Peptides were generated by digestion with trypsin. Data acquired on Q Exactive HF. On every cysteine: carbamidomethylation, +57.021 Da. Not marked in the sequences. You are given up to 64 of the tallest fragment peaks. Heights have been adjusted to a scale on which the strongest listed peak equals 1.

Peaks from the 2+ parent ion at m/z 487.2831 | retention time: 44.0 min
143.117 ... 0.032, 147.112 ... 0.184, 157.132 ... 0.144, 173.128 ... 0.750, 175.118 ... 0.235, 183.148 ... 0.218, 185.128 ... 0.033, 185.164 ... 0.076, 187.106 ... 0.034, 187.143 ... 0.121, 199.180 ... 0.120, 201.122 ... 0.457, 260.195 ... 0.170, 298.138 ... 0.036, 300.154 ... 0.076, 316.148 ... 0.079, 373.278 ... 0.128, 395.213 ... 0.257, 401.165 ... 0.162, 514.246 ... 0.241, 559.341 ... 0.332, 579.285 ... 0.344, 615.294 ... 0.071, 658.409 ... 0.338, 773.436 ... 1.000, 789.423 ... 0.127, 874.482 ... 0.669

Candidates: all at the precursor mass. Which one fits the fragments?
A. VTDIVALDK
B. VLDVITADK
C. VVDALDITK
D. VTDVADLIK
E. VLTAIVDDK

(D)
Totals of matched b and y ions: 6 for A, 2 for B, 2 for C, 9 for D and 2 for E.

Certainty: secure, 99%
Assignments: 773.436 is y7, 173.128 is a2, 874.482 is y8, 201.122 is b2, 658.409 is y6, 559.341 is y5, 147.112 is y1, 260.195 is y2, 401.165 is internal DVAD, 373.278 is y3, 316.148 is b3, 300.154 is internal ADL, 298.138 is b3-H2O